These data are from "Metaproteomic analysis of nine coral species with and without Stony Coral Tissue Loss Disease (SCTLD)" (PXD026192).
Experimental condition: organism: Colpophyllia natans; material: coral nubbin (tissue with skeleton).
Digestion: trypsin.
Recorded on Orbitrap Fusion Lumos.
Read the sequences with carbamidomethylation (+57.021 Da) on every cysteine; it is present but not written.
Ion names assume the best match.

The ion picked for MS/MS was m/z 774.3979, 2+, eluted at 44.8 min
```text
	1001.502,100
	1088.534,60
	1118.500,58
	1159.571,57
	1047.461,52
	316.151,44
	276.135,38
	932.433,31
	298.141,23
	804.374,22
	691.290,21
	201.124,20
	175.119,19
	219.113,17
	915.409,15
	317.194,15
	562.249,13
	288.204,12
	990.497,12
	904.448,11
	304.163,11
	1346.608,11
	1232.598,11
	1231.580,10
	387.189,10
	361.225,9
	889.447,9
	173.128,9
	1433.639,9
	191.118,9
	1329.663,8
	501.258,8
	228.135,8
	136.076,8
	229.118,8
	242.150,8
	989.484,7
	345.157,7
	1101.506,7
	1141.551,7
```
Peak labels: 175.119: y1 +R, 317.194: y3 +AA, 1159.571: y12, 1329.663: y14 +GL, 219.113: b2 +AF, 276.135: b3 +G, 1231.580: b13, 1141.551: y12-H2O, 191.118: a2
What it could be: {"AFGLSSPATNGLDAAR": 0.90}
Modified residues: none; Chemical formula: C66H106N20O23; Monoisotopic mass: 1546.7740 Da; Precursor mass error: +4.7 ppm; Explained intensity: 22%; Bonds covered: 5 of 15; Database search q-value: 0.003; Observed mass: 1546.781 Da; Order not fixed by the main ion series: A1-F2, S5-D13